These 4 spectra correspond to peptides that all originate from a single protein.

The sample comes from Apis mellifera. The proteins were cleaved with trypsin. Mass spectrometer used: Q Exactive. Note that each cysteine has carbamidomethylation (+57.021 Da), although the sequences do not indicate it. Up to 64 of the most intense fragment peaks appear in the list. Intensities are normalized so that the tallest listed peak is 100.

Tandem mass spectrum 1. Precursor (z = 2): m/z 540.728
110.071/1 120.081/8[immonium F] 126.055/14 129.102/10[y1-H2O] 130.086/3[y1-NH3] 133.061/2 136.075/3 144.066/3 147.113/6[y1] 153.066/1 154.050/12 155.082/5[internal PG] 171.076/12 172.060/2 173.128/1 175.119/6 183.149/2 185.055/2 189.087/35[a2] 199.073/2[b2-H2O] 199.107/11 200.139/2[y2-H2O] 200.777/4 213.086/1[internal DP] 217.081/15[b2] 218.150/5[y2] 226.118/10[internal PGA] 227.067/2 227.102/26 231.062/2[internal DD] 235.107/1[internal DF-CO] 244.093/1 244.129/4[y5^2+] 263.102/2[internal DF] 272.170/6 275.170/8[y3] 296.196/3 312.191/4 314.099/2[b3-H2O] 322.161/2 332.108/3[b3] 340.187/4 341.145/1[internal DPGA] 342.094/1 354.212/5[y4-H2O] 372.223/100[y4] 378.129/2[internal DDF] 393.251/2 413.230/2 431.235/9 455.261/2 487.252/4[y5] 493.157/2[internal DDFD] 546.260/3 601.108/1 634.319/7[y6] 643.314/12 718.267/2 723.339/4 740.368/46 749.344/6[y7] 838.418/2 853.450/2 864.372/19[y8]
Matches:
- SEDDFDPGAK (confidence 99%)

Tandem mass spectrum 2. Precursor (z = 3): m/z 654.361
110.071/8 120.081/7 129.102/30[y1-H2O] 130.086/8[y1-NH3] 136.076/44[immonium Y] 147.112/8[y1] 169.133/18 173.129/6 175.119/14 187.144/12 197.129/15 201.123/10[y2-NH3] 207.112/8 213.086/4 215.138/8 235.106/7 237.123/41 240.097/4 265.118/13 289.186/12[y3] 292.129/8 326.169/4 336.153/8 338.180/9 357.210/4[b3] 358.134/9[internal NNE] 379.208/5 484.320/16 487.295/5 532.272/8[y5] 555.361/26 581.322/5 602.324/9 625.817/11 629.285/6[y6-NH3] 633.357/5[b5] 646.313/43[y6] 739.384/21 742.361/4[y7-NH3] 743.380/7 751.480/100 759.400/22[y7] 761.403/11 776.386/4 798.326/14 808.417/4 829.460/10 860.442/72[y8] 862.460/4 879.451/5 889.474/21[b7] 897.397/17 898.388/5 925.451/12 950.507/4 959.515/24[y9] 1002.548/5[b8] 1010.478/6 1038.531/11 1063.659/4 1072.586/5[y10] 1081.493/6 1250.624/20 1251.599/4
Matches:
- IKDLYQQLVTLNNEAAK (confidence 99%)

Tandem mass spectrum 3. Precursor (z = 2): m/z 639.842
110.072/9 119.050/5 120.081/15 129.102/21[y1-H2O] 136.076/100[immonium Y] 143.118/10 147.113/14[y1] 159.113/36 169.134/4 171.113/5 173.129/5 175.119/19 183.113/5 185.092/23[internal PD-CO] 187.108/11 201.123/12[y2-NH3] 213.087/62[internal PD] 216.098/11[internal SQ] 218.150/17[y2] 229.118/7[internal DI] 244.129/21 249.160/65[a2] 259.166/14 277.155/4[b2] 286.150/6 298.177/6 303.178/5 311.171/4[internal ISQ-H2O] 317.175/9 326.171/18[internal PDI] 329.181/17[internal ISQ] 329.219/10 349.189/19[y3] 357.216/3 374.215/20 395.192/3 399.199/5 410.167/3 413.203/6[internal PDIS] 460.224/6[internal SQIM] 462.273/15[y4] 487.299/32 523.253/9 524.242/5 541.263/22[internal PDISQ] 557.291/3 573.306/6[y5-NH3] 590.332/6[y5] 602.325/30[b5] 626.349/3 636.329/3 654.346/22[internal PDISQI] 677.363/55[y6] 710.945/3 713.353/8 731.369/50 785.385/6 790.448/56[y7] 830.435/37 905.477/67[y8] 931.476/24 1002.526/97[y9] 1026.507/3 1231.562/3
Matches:
- LYPDISQIMAK (confidence 99%)

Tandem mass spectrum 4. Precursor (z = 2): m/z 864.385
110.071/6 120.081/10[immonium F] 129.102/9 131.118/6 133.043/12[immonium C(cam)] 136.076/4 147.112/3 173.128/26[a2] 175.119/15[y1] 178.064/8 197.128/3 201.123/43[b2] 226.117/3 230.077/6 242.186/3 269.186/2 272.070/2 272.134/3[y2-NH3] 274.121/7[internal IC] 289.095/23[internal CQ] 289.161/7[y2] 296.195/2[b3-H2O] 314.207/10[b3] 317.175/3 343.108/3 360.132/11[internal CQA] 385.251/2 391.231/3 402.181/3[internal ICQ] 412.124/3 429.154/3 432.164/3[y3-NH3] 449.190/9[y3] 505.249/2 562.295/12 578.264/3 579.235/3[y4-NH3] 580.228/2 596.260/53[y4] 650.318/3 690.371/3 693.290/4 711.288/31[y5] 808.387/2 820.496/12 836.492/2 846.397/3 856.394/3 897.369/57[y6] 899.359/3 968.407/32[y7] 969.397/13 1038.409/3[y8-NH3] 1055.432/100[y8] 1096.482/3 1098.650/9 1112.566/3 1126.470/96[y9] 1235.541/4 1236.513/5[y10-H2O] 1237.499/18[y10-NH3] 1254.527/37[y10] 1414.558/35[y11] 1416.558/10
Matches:
- SLICQASAWDFCNR (confidence 99%)

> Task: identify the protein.
Angiotensin-converting enzyme (LOC408536, A0A7M7IMZ9).

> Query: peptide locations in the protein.
LYPDISQIMAK (173-183), IKDLYQQLVTLNNEAAK (205-221), SLICQASAWDFCNR (360-373), SEDDFDPGAK (513-522).

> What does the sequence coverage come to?
Covered: 52 of 684 residues = 8%.